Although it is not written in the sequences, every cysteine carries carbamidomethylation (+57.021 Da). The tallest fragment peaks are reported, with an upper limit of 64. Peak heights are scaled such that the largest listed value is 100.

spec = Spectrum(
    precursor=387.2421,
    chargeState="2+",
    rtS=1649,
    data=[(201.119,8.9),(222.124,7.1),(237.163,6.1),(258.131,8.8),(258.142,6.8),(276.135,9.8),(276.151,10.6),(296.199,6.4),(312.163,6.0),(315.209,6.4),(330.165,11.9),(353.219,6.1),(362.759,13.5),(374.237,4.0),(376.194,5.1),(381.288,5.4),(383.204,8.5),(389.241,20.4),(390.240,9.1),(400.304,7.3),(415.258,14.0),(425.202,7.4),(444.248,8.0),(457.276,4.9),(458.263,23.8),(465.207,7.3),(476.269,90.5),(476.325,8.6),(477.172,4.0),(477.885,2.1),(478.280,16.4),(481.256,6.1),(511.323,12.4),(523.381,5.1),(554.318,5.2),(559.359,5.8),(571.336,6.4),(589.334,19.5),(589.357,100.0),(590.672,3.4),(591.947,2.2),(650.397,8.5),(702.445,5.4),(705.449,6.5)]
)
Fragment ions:
| m/z | ion |
|---|---|
| 276.151 | y2 +EK |
| 389.241 | y3 +L |
| 476.269 | y4 +S |
| 589.357 | y5 +I |
| 702.445 | y6 +L |
| 258.142 | y2-18 |
| 458.263 | y4-18 |
| 571.336 | y5-18 |
| 330.165 | internal-SLE |
Top candidate: ALISLEK - 99%
Organism: Brucella abortus

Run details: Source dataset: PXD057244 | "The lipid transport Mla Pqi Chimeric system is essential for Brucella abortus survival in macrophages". Origin (species): Brucella abortus. Recorded for this sample: material: cell lysate; extract: Strep-tag affinity pull-down of MpcA (MagStrep XT beads). Protease: trypsin. The instrument was timsTOF Pro.